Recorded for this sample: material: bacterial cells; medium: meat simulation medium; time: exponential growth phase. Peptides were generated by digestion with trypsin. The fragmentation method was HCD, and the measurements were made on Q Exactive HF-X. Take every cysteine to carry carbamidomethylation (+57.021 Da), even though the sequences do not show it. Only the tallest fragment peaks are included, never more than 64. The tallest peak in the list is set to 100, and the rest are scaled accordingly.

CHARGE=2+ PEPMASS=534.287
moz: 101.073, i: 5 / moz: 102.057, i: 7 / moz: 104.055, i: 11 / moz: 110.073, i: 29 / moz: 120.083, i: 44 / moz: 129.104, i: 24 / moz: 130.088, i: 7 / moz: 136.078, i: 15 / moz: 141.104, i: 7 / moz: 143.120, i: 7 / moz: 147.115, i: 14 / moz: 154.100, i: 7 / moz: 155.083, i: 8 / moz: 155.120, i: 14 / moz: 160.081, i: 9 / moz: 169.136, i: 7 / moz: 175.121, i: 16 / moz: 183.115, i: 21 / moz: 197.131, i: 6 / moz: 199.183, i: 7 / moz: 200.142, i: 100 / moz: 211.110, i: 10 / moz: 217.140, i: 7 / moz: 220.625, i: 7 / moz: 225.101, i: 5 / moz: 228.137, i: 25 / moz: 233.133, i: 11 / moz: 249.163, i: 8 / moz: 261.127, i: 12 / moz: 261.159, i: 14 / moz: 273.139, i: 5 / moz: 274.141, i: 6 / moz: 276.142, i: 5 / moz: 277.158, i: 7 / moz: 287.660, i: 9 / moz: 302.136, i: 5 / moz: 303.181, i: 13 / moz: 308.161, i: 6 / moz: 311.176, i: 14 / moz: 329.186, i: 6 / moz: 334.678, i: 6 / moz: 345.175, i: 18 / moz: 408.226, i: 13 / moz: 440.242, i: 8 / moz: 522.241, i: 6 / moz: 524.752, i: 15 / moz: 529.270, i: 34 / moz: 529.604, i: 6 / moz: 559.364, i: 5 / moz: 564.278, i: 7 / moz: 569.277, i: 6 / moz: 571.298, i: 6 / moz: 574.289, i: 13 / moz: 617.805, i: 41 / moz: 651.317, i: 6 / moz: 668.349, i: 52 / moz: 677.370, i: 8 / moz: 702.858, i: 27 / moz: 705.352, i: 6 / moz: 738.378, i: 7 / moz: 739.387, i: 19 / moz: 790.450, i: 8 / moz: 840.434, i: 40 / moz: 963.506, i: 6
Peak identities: Imm-F = 120.083, y1-H2O = 129.104, y1-NH3 = 130.088, Imm-Y = 136.078, y1 = 147.115, a2 = 200.142, b2-NH3 = 211.110, b2 = 228.137, internal-PY-CO = 233.133, internal-PY = 261.127, y2 = 261.159, b3-H2O = 311.176, b3 = 329.186, y5^2 = 334.678, y3 = 408.226, internal-PYFN = 522.241, y4 = 571.298, y5-NH3 = 651.317, y5 = 668.349, y6 = 739.387, y7 = 840.434
Interpretation: NLTAPYFNK
P(correct): 99%
Modified residues: none | Theoretical neutral mass: 1066.5447 Da | Explained intensity: 49% | Bonds covered: 7 of 8 | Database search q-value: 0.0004 | Protein match: Helix-turn-helix domain-containing protein (RAK27_15050, A0AAW9JZB7) | Location: 239-247